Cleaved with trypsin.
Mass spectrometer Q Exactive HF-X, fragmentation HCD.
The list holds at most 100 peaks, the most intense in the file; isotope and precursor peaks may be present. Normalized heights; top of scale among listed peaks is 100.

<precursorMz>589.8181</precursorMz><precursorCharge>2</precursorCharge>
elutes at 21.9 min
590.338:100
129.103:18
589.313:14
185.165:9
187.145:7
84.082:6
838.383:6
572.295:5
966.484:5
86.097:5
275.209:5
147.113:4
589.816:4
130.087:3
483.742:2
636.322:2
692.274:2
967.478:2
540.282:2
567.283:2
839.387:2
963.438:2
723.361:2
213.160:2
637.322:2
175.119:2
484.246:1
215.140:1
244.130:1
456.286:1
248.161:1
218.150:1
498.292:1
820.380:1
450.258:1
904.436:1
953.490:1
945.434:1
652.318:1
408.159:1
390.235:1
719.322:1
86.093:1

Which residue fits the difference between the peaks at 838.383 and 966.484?
It works out to 128.101, which fits lysine (K) (residue mass 128.095).

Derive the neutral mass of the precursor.
1177.622 Da, found by subtracting 1.00728 from the m/z and multiplying the difference by 2.

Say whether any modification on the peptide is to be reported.
No modifications to list.

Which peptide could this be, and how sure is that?
1) VLKDAMMDKK (99%)

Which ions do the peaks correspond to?
y1 147.113
y2 275.209
y3 390.235
y5 652.318
y6 723.361
y7 838.383
y8 966.484
y8++ 483.742
y9++ 540.282
b2 213.160
b4 456.286
b8 904.436
y1-H2O 129.103
y1-NH3 130.087
y7-H2O 820.380
a2 185.165
precursor++ 589.816
int. KD 244.130
imm K-NH3 84.082
imm L/I 86.097
y8++ isotope 484.246
y7 isotope 839.387

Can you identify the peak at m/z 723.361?
At m/z 723.361 the ion is y6, which denotes the last 6 residues (AMMDKK), charge 1+.

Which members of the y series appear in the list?
y1, y2, y3, y5, y6, y7, y8 and y9.

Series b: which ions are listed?
b2, b4 and b8.